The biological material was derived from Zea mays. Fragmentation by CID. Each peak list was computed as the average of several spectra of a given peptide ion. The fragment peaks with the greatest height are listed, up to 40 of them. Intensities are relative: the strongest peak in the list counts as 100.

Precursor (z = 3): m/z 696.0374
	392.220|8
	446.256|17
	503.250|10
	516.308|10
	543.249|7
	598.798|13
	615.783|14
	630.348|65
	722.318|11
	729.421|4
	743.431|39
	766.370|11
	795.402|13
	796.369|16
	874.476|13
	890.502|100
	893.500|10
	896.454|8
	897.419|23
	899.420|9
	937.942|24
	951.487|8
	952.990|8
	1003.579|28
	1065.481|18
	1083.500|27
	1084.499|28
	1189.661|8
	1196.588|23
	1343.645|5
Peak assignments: int(FLNQ) 503.250 | y4 516.308 | b10(2+) 598.798 | y5 630.348 | y6 743.431 | b7 796.369 | y7 890.502 | b8 897.419 | y15(2+) 951.487 | y8 1003.579 | b9-H2O 1065.481 | b9 1083.500 | b9+i 1084.499 | y9 1189.661 | b10 1196.588 | b11 1343.645
Call: IAPHVM(ox)MTWIFLNQIQK
P(correct): 60%
Could also be: IAPHVMM(ox)TWIFLNQIQK, probability 35%
Same sequence; the site is what is uncertain.